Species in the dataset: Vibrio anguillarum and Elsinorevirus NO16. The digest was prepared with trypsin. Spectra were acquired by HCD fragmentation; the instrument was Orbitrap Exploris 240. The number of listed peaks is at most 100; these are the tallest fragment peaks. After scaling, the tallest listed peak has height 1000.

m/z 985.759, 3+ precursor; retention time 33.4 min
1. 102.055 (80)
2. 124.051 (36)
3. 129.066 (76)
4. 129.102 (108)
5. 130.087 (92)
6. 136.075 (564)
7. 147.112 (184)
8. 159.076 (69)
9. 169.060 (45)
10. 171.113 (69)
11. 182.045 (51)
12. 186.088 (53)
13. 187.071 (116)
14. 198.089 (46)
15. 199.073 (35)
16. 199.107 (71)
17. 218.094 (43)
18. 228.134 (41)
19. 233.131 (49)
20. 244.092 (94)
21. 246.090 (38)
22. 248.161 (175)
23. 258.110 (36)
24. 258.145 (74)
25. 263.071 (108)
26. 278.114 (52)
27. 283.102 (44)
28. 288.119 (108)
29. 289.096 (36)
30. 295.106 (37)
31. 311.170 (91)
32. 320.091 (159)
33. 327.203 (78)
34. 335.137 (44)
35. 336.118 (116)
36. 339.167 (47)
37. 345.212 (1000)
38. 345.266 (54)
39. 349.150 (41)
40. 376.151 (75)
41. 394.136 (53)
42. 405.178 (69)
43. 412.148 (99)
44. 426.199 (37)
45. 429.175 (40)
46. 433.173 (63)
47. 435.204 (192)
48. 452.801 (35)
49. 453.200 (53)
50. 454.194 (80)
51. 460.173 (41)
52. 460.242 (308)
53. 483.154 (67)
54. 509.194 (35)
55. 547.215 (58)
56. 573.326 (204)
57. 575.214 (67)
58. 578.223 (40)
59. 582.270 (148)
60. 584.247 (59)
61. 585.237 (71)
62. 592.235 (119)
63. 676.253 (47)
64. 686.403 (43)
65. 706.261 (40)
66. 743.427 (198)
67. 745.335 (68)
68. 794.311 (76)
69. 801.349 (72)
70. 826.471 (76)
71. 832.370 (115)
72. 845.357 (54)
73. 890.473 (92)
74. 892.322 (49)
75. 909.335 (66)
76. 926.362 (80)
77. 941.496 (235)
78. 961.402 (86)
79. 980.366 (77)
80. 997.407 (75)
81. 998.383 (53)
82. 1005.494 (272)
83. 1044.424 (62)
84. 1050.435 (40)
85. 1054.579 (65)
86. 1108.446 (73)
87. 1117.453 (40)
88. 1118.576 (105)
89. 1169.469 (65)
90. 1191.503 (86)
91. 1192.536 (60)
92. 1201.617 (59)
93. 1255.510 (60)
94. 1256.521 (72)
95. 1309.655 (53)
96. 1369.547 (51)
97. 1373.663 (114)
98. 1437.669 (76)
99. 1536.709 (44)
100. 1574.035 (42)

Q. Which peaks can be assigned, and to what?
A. [(147.112, "y1 +K"), (248.161, "y2 +T"), (345.212, "y3 +P"), (460.242, "y4 +D"), (573.326, "y5 +L"), (686.403, "y6 +I"), (743.427, "y7 +G"), (890.473, "y8 +M[Oxidation]"), (1005.494, "y9 +D"), (1118.576, "y10 +I"), (1437.669, "y13 +GDM[Oxidation]"), (129.066, "b2 +AG"), (258.110, "b3 +E"), (429.175, "b5 +GN"), (592.235, "b6 +Y"), (926.362, "b9 +GYN"), (997.407, "b10 +A"), (1169.469, "b12 +AT"), (129.102, "y1-H2O"), (130.087, "y1-NH3"), (327.203, "y3-H2O"), (826.471, "y8-CH4SO"), (941.496, "y9-CH4SO"), (1054.579, "y10-CH4SO"), (1201.617, "y11-CH4SO"), (1373.663, "y13-CH4SO"), (412.148, "b5-NH3"), (575.214, "b6-NH3"), (794.311, "b8-H2O"), (909.335, "b9-NH3"), (980.366, "b10-NH3"), (1050.435, "b11-H2O"), (159.076, "internal-TG"), (169.060, "internal-GE-H2O"), (171.113, "internal-GI"), (186.088, "internal-NA"), (187.071, "internal-GE"), (199.107, "internal-PT"), (244.092, "internal-GEG"), (263.071, "internal-DM[Oxidation]"), (278.114, "internal-NY"), (288.119, "internal-TGE"), (320.091, "internal-GDM[Oxidation]"), (335.137, "internal-GNY"), (336.118, "internal-YGD"), (349.150, "internal-YNA"), (433.173, "internal-GDM[Oxidation]I"), (483.154, "internal-YGDM[Oxidation]"), (102.055, "immonium E"), (136.075, "immonium Y")]

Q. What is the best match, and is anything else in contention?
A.
1. AGEGNYGYNAATGEYGDM[Oxidation]IDM[Oxidation]GILDPTK [0.99]

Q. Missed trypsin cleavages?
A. No missed cleavages.

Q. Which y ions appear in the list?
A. y1, y2, y3, y4, y5, y6, y7, y8, y9, y10 and y13.

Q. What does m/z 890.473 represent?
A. mz=890.473; ion=y8; description=the last 8 residues (MGILDPTK), charge 1+

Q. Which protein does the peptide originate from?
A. Chaperonin GroEL (groL, A0ABD4KMS5, Vibrio anguillarum), residues 471 to 498.